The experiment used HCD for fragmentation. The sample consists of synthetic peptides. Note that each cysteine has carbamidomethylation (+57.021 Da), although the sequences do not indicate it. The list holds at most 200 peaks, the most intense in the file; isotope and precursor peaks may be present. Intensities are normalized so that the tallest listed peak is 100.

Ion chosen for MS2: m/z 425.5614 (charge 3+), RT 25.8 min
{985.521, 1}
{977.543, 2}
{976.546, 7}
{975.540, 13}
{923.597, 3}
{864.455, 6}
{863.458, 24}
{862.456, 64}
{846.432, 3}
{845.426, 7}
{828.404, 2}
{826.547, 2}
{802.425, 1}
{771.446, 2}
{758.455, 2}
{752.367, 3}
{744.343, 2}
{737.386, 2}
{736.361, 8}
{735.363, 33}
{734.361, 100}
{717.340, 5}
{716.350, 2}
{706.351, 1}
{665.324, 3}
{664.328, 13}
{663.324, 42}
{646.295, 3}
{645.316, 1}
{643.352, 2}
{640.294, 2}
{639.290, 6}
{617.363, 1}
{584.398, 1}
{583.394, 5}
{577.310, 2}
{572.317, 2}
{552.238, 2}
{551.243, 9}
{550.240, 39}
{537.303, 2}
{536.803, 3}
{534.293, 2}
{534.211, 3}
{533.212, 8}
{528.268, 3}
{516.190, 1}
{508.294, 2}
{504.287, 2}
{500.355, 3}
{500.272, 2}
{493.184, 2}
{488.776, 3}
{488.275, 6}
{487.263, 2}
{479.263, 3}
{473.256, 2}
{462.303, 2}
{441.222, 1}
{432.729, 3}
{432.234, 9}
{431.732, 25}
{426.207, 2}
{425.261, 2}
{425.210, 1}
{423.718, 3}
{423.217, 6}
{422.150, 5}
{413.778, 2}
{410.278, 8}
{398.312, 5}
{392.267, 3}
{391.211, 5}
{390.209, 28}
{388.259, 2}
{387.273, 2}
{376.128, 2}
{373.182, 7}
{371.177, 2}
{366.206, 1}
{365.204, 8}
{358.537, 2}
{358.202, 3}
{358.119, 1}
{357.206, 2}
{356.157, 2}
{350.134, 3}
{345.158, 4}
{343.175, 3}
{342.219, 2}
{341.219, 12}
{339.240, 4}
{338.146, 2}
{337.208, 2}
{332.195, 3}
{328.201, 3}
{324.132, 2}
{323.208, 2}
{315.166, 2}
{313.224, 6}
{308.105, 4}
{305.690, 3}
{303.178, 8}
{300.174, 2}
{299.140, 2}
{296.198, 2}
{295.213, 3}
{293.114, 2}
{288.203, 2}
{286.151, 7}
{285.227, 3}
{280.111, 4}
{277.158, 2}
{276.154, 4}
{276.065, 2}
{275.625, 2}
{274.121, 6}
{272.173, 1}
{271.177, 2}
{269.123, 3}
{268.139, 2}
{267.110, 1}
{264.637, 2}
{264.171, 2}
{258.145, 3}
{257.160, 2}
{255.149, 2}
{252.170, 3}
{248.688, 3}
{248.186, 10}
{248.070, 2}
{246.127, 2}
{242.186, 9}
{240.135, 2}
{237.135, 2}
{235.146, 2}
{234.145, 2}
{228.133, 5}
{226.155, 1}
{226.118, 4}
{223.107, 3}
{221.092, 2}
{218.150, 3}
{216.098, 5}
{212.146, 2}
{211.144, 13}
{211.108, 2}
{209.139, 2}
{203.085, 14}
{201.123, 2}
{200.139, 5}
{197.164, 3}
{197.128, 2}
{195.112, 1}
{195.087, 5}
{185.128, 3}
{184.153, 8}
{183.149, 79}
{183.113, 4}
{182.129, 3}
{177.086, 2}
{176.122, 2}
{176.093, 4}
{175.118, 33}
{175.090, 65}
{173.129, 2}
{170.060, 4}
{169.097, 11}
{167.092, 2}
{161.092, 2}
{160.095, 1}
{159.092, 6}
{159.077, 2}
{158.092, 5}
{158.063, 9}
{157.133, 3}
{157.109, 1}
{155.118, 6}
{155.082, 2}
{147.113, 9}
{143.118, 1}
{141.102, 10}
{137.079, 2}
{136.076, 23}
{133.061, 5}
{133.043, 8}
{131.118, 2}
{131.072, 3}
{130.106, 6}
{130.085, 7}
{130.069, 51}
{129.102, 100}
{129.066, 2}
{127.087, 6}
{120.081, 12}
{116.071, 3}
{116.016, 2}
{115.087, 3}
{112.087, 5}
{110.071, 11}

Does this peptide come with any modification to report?
No, none.

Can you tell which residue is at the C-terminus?
That is arginine (R).

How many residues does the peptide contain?
11 residues in total.

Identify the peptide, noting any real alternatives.
MAPIKALCSQR 99%

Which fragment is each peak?
imm. R-NH3 (112.087); imm. C(cam) (133.043); int(AP-CO) (141.102); y1-H2O (157.109); int(AL-CO) (157.133); y1-NH3 (158.092); int(AP) (169.097); a2 (175.090); y1 (175.118); a2 M+1 (176.093); y1 M+1 (176.122); int(PI-CO) (183.149); int(PI-CO) M+1 (184.153); int(AL) (185.128); int(KA) (200.139); b2 (203.085); int(PI) (211.144); int(PI) M+1 (212.146); int(SQ) (216.098); int(IK) (242.186); int(LC-CO) (246.127); int(CS) (248.070); y4-NH3++ (267.110); int(LC) (274.121); y4++ (275.625); y2-NH3 (286.151); y2 (303.178); int(IKA) (313.224); int(PIK) (339.240); int(ALC) (345.158); int(CSQ-H2O) (358.119); y9+++ (358.202); y9+++ M+1 (358.537); y3-NH3 (373.182); int(CSQ) (376.128); y3 (390.209); y3 M+1 (391.211); int(APIK) (410.278); y7-NH3++ (423.217); y7-NH3++ M+1 (423.718); y7++ (431.732); y7++ M+1 (432.234); int(KALC) (473.256); y8++ (488.275); y8++ M+1 (488.776); y4-NH3 (533.212); y4-NH3 M+1 (534.211); y9++ (536.803); y9++ M+1 (537.303); y4 (550.240); y4 M+1 (551.243); y10++ (572.317); y5-H2O (645.316); y5-NH3 (646.295); y5 (663.324); y5 M+1 (664.328); y6-H2O (716.350); y6-NH3 (717.340); y6 (734.361); y6 M+1 (735.363); y6 M+2 (736.361); y7-NH3 (845.426); y7-NH3 M+1 (846.432); y7 (862.456); y7 M+1 (863.458); y7 M+2 (864.455); y8 (975.540); y8 M+1 (976.546); y8 M+2 (977.543)